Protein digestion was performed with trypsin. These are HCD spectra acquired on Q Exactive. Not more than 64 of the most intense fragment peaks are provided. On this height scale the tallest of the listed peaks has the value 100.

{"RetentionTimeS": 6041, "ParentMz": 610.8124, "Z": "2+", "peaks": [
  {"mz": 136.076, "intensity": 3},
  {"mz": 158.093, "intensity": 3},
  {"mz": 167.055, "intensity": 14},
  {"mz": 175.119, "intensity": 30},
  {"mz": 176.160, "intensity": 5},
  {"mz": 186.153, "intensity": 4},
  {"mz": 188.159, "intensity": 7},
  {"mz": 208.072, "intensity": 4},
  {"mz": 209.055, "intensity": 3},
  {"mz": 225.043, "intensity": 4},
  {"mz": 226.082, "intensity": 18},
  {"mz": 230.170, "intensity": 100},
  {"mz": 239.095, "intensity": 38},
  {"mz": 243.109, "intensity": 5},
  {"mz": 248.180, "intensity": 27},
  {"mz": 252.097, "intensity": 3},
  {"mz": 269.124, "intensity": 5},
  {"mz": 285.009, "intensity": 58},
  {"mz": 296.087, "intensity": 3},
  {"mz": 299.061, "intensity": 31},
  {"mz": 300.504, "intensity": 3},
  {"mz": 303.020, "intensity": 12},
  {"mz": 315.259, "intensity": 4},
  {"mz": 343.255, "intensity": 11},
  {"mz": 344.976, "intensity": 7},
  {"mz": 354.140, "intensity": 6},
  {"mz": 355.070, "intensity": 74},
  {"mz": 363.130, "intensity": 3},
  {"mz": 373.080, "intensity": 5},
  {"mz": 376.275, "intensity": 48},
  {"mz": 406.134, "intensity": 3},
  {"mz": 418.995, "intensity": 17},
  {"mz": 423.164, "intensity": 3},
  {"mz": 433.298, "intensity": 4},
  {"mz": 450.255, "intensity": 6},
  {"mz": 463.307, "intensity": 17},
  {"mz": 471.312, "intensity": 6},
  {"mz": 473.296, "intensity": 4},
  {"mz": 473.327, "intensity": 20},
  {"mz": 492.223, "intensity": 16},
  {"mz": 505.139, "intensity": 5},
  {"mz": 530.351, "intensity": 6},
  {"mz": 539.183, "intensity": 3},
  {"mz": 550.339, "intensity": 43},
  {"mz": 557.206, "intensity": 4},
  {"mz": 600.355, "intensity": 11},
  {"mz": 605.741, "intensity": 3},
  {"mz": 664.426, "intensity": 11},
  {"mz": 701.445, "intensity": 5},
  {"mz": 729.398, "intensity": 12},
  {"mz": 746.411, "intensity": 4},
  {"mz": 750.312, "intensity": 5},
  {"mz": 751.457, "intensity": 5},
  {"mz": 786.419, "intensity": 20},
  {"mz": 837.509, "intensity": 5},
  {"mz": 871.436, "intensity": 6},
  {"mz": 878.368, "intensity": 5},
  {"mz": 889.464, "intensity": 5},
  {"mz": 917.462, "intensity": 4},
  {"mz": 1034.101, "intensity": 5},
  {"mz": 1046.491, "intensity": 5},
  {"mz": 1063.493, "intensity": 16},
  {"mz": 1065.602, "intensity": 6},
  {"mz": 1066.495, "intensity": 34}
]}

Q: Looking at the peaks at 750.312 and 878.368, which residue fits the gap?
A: gap=128.056; residue=glutamine (Q); residue mass=128.059

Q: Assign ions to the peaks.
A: 158.09 (y1-NH3) | 175.12 (y1) | 230.17 (whole tag) | 315.26 (a1) | 343.26 (b1) | 471.31 (b2) | 492.22 (y4) | 600.36 (b3) | 729.40 (b4) | 750.31 (y6) | 786.42 (b5) | 878.37 (y7) | 889.46 (a6) | 917.46 (b6)

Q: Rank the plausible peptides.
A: (tmt)-LQEEGMER - 99%

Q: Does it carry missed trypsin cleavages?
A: No, none.

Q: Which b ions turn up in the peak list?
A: b1, b2, b3, b4, b5 and b6.

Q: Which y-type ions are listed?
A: y1, y4, y6 and y7.